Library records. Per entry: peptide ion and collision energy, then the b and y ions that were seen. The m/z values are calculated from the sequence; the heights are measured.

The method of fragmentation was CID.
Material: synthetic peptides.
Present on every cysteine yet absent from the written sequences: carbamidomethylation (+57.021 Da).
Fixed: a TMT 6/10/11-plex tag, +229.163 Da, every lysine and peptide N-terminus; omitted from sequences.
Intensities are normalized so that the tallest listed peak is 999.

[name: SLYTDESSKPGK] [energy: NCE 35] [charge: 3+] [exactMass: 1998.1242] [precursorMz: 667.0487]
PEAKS
265.679 10 <y3++>
317.202 70 <b1>
376.276 170 <y1>
430.286 70 <b2>
433.297 30 <y2>
444.308 90 <y4++>
487.824 130 <y5++>
530.350 569 <y3>
531.340 460 <y6++>
593.350 110 <b3>
595.861 999 <y7++>
653.374 110 <y8++>
694.397 40 <b4>
703.898 100 <y9++>
735.398 450 <b9++>
783.924 30 <b10++>
785.430 140 <y10++>
809.424 579 <b5>
812.435 60 <b11++>
841.972 150 <y11++>
887.608 40 <y4>
938.467 140 <b6>
974.640 110 <y5>
1025.499 20 <b7>
1061.672 20 <y6>
1112.531 20 <b8>
1469.789 20 <b9>

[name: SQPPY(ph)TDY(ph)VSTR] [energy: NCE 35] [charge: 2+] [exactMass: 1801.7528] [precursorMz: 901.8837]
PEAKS
317.202 120 <b1>
363.199 50 <y3>
445.261 789 <b2>
462.267 30 <y4>
542.314 10 <b3>
639.366 10 <b4>
679.757 20 <y10++>
705.297 200 <y5>
743.786 10 <y11++>
820.324 290 <y6>
882.396 40 <b5>
921.371 40 <y7>
983.444 10 <b6>
1098.471 150 <b7>
1164.401 40 <y8>
1261.454 120 <y9>
1341.500 100 <b8>
1358.507 999 <y10>
1440.569 50 <b9>

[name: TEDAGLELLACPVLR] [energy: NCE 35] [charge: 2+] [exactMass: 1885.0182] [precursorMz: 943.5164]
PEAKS
331.218 70 <b1>
414.742 20 <y7++>
460.260 150 <b2>
471.284 20 <y8++>
484.324 100 <y4>
535.805 10 <y9++>
575.287 809 <b3>
620.858 40 <y11++>
644.355 150 <y5>
646.325 120 <b4>
656.376 20 <y12++>
703.346 150 <b5>
713.890 20 <y13++>
715.392 230 <y6>
778.411 20 <y14++>
816.430 240 <b6>
828.476 170 <y7>
945.473 70 <b7>
1058.557 200 <b8>
1070.603 290 <y9>
1171.641 220 <b9>
1183.687 70 <y10>
1240.708 220 <y11>
1242.678 220 <b10>
1311.745 999 <y12>
1402.708 110 <b11>
1426.772 200 <y13>
1555.815 110 <y14>
1598.830 30 <b13>
1711.914 120 <b14>

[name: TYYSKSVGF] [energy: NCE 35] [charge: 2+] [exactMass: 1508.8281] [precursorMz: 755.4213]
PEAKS
331.218 150 <b1>
494.281 170 <b2>
551.321 400 <b5++>
590.316 10 <y8++>
594.837 969 <b6++>
644.371 999 <b7++>
657.345 170 <b3>
672.882 729 <b8++>
744.377 60 <b4>
766.466 100 <y5>
853.498 240 <y6>
1016.561 310 <y7>
1101.635 30 <b5>
1179.625 340 <y8>
1188.667 20 <b6>

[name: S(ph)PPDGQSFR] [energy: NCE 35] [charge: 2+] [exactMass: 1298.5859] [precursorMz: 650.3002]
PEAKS
322.187 10 <y2>
397.169 490 <b1>
409.219 10 <y3>
594.299 400 <y5>
706.301 230 <b4>
709.326 20 <y6>
806.379 20 <y7>
891.381 10 <b6>
903.432 999 <y8>